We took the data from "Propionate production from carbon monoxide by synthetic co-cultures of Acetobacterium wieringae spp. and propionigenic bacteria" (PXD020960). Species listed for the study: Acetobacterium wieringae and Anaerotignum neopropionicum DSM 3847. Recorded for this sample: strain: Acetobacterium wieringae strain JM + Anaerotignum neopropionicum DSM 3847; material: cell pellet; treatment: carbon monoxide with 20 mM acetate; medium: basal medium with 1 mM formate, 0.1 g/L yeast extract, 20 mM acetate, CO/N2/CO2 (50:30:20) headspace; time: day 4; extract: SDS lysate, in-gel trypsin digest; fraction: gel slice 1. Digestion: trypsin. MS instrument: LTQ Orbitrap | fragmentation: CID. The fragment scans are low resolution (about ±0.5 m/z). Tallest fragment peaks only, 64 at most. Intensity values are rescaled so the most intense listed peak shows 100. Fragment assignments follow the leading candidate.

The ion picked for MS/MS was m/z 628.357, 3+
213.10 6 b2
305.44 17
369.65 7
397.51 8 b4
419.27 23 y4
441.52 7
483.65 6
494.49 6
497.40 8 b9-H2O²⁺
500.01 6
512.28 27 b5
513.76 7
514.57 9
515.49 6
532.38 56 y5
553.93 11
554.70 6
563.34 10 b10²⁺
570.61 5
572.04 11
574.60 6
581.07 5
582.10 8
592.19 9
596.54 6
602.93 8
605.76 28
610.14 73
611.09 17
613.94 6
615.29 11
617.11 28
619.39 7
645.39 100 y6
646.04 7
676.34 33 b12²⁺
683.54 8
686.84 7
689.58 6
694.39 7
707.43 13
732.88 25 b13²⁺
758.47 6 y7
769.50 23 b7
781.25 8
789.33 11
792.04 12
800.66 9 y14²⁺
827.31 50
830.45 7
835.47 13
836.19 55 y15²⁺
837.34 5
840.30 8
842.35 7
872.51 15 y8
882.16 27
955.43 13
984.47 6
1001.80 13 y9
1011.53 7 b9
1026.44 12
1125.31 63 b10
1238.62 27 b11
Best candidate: VIALDQEIENIILNSAK 0.99
Formula: C83H143N21O28 | Theoretical neutral mass: 1882.0411 Da | Share of listed intensity explained: 49% | Bonds covered: 11 of 16 | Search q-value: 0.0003 | Protein match: Flagellar biosynthesis protein FlhA (flhA, A0A1F2PF59) | Neutral mass: 1882.049 Da | Residues whose order the peaks leave open: V1-I2, Q6-E7, N14-K17